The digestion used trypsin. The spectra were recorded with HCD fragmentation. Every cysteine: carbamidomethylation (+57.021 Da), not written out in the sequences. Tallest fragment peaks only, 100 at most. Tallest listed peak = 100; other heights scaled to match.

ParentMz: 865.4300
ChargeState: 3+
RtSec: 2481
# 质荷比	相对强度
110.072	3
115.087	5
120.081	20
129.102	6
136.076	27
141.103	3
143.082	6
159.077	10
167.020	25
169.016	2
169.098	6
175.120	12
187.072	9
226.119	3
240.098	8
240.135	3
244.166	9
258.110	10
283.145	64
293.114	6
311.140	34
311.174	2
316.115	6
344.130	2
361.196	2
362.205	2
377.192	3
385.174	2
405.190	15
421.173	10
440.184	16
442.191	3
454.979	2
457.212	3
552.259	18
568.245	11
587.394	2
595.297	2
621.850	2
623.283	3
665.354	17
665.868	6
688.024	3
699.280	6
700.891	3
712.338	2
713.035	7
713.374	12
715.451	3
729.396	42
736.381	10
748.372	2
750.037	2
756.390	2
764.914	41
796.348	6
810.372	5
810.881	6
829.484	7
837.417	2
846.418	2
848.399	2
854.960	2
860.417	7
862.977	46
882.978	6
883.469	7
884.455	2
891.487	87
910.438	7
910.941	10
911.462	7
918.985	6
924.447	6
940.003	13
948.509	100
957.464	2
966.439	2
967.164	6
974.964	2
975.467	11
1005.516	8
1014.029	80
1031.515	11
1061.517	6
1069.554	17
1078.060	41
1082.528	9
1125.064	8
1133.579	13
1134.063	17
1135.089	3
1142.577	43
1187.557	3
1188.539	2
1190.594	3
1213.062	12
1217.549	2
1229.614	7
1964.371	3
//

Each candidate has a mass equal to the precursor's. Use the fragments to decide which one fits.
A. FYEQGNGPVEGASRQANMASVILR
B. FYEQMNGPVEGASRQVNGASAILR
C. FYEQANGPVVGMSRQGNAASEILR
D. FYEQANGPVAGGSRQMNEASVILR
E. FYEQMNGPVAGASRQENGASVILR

It is E, FYEQMNGPVAGASRQENGASVILR. Ion types: b and y; matched: 9 for A, 12 for B, 7 for C, 8 for D and 18 for E.

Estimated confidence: strong, 90%
Annotation: imm. F = 120.081 | imm. Y = 136.076 | internal AS = 159.077 | y1+ = 175.120 | internal EQ-H2O = 240.098 | internal EQ = 258.110 | a2+ = 283.145 | internal YE = 293.114 | b2+ = 311.140 | internal YEQ = 421.173 | b3+ = 440.184 | b4+ = 568.245 | y5+ = 587.394 | y11++ = 621.850 | b5+ = 699.280 | y13++ = 700.891 | y7+ = 715.451 | y14++ = 729.396 | y15++ = 764.914 | b15-NH3++ = 810.372 | b15-NH3++ isotope = 810.881 | y8+ = 829.484 | y17++ = 862.977 | y18-NH3++ = 882.978 | y18++ = 891.487 | y19-NH3++ = 940.003 | y19++ = 948.509 | y20-NH3++ = 1005.516 | y20++ = 1014.029 | y10-NH3+ = 1069.554 | y21++ = 1078.060 | y22-H2O++ = 1133.579 | y22-NH3++ = 1134.063 | y22++ = 1142.577